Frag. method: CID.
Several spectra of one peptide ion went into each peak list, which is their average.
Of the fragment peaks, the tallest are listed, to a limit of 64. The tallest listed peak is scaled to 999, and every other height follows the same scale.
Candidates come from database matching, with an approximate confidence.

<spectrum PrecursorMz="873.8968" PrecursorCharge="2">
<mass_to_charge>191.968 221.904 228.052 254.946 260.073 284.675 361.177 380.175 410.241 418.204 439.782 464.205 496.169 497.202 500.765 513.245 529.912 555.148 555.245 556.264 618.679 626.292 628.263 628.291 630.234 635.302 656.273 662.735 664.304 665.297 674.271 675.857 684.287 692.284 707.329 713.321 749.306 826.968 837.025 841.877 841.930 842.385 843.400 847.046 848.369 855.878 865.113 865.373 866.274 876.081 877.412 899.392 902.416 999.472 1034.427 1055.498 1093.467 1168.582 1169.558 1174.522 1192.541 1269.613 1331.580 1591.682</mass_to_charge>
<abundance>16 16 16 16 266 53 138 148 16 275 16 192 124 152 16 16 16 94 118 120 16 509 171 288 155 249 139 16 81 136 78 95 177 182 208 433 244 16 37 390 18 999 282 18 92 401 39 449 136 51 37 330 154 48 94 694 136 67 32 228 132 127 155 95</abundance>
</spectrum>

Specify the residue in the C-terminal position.
R (arginine).

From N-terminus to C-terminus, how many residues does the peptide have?
Length: 17 residues.

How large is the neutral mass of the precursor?
Subtract 1.00728 from the m/z and multiply the result by 2: 1745.779 Da.

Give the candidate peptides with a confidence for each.
GM[+15.9949]EGSTLGVWSAHGEGR, 99%

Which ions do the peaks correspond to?
1055.498: y10, 626.292: y6, 865.373: parent-NH3^2, 713.321: y7, 841.877: parent-CH4SO^2, 899.392: y8, 628.291: b7-CH4SO, 418.204: y4, 635.302: y12^2, 749.306: b8, 1174.522: b12-H2O, 707.329: y14^2, 692.284: b7, 656.273: b13-H2O^2, 361.177: y3, 665.297: b13^2, 1192.541: b12, 1269.613: y12, 555.245: y5, 1034.427: b10, 848.369: b9, 674.271: b7-H2O, 1168.582: y11

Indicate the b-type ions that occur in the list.
b7, b8, b9, b10, b12 and b13.

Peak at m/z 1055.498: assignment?
You are looking at y10 at m/z 1055.498, which corresponds to the last 10 residues (GVWSAHGEGR), charge 1+.

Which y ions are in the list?
y3, y4, y5, y6, y7, y8, y10, y11, y12 and y14.